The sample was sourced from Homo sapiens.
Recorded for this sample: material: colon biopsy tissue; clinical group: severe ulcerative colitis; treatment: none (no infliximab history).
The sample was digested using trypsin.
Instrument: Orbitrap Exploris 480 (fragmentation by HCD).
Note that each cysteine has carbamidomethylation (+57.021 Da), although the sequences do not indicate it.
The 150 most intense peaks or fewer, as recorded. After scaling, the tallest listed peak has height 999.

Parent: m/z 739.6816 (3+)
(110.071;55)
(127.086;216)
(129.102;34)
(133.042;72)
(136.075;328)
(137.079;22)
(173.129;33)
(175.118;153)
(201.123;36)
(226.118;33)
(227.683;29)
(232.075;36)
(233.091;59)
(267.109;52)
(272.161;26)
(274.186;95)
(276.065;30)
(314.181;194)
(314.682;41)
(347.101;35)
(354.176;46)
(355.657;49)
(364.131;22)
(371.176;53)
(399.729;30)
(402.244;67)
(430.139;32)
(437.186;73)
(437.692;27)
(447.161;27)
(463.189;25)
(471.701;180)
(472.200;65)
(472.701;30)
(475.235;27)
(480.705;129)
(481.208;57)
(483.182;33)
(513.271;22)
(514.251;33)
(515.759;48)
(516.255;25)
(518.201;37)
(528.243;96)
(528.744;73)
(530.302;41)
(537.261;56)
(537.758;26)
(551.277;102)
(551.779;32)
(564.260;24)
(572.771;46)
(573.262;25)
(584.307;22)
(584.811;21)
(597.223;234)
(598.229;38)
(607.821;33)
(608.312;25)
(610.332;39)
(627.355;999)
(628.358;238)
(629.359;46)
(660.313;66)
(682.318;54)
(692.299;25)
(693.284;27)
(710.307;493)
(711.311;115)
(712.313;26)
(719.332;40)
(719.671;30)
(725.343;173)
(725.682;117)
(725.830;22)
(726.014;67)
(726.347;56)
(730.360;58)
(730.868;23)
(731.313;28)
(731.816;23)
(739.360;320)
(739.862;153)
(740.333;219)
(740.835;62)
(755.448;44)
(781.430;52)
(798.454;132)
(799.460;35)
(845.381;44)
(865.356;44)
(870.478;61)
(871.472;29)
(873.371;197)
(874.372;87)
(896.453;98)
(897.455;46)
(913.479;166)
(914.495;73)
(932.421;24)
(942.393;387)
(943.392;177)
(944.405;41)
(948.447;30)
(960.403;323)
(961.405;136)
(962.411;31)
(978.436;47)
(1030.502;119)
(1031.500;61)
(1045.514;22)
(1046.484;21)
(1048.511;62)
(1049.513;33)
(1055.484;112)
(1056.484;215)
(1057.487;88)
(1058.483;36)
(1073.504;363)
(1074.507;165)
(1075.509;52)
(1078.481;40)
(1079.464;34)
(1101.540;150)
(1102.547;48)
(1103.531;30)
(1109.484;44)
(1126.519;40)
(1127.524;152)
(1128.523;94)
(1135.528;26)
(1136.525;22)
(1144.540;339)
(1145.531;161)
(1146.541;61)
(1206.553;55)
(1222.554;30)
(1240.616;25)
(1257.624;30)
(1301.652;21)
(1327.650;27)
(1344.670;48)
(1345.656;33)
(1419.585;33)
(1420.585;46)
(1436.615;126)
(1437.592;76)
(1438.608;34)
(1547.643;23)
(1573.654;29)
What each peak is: 627.355 is y5+; 710.307 is b6+; 942.393 is b8-H2O+; 136.075 is imm. Y; 960.403 is b8+; 628.358 is y5+ isotope; 597.223 is b5+; 1056.484 is y8-NH3+; 873.371 is b7+; 314.181 is y5++; 471.701 is b8-H2O++; 943.392 is b8-H2O+ isotope; 913.479 is y7+; 175.118 is y1+; 1127.524 is y9-NH3+; 961.405 is b8+ isotope; 798.454 is y6+; 480.705 is b8++; 711.311 is b6+ isotope; 1055.484 is b9-H2O+; 896.453 is y7-NH3+; 528.243 is b9-H2O++; 274.186 is y2+; 1128.523 is y9-NH3+ isotope; 1057.487 is y8-NH3+ isotope; 874.372 is b7+ isotope; 437.186 is b7++; 528.744 is b9-H2O++ isotope; 133.042 is imm. C(cam); 402.244 is y3+; 472.200 is b8-H2O++ isotope; 233.091 is b4-H2O++; 481.208 is b8++ isotope; 537.261 is y8++; 110.071 is imm. H; 682.318 is a6+; 267.109 is b2+; 781.430 is y6-NH3+; 355.657 is b6++; 1344.670 is y11+; 629.359 is y5+ 2nd isotope; 354.176 is internal PQQ; 1420.585 is b12+ isotope; 572.771 is b10++; 897.455 is y7-NH3+ isotope; 845.381 is a7+; 530.302 is y4+; 314.682 is y5++ isotope; 1126.519 is b10-H2O+; 610.332 is y5-NH3+; 598.229 is b5+ isotope; 518.201 is internal ACDK(carb); 1058.483 is y8-NH3+ 2nd isotope; 232.075 is internal AC; 201.123 is internal SI; 799.460 is y6+ isotope; 347.101 is internal ACD; 1419.585 is b12+; 483.182 is b4+; 226.118 is internal PQ; 173.129 is internal SI-CO; 962.411 is b8+ 2nd isotope; 1257.624 is y10+; 472.701 is b8-H2O++ 2nd isotope; 399.729 is y6++; 276.065 is internal CD; 1573.654 is b13-NH3+; 447.161 is internal CDK(carb); 1327.650 is y11-NH3+; 437.692 is b7++ isotope; 693.284 is b6-NH3+; 712.313 is b6+ 2nd isotope; 272.161 is internal SIA; 1240.616 is y10-NH3+; 692.299 is b6-H2O+; 513.271 is y4-NH3+; 137.079 is imm. Y isotope
Top hit: HESENLYSIACDK(carb)PQQVR
Conf.: 0.90
Monoisotopic mass: 2216.0280 Da
Mass error: -2.3 ppm
Matched intensity: 61%
Bond coverage: 14 of 17
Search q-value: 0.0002
Order not fixed by the main ion series: H1-E2, S3-E4, I9-A10